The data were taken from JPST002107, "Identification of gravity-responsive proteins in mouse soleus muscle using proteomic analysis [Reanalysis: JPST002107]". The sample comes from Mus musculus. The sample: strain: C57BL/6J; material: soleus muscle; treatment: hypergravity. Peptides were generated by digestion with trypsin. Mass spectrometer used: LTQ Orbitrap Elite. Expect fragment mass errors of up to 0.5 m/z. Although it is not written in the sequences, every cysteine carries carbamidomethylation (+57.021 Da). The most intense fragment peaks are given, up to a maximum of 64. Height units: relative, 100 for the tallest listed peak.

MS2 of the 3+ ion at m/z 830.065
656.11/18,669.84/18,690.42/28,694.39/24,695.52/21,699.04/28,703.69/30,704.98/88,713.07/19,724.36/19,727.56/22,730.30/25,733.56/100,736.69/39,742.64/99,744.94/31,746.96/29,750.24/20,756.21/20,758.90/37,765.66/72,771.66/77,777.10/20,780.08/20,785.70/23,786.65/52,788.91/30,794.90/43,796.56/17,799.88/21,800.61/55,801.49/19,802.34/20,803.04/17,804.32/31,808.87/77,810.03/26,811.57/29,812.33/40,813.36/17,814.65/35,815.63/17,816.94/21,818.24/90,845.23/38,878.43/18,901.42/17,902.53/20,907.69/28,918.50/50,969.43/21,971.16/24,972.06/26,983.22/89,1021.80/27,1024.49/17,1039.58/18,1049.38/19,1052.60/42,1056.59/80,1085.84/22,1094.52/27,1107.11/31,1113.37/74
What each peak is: -
Interpretation: not identified